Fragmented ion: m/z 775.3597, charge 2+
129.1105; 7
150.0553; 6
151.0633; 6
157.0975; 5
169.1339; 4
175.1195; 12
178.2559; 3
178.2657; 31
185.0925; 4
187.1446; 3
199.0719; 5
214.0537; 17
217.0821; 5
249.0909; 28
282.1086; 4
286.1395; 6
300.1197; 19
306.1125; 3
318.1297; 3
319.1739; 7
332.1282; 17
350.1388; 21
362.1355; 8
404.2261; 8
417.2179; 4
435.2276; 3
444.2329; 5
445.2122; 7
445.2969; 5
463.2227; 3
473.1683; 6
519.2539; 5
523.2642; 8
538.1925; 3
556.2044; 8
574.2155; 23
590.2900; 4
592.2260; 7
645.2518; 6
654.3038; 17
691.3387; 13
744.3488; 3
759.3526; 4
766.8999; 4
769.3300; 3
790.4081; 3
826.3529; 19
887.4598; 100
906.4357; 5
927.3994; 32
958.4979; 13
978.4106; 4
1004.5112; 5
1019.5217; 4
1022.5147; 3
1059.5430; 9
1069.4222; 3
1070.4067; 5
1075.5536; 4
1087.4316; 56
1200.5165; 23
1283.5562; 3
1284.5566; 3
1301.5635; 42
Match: (pyro)-QYSETAPVTADASAR
Confidence: 99%
Lower-ranked matches: n/a
Calculated mass: 1548.7056 Da
Precursor mass error: -0.5 ppm
Share of listed intensity explained: 38%
Protein: Hypothetical conserved protein (RHE_CH03343, Q2K4Y0)
Taxon: Rhizobium etli
Neutral mass: 1548.705 Da
Peak identities:
y1: 175.12
y4: 404.23
y5: 519.25
y6: 590.29
y7: 691.34
y8: 790.41
y9: 887.46
y9++: 444.23
y10: 958.50
y11: 1059.54
b3: 362.14
b5: 592.23
y9-H2O++: 435.23
b4-H2O: 473.17
b5-H2O: 574.22
b6-H2O: 645.25
b12-NH3: 1200.52
int. SET-H2O: 300.12
int. SET: 318.13
Probably co-isolated: TM(ox)TLC(cam)TGDMGFGSR/2 at m/z 775.33, with b2 249.09, y3 319.17, b3 350.14, b4 463.22, y5 523.26, y6 654.30, y7 769.33, y8 826.35, y9 927.40, y10 1087.43, y12 1301.56

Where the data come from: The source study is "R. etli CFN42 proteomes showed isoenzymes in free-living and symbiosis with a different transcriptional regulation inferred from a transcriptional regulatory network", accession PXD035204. The sample derives from Rhizobium etli CFN 42. Sample conditions: strain: CFN42; material: free-living cells; setting: free-living culture; time: 6 h growth; medium: minimal medium with ammonium chloride and succinate. The protein sample was treated with trypsin for digestion. Recorded with HCD fragmentation (instrument: LTQ).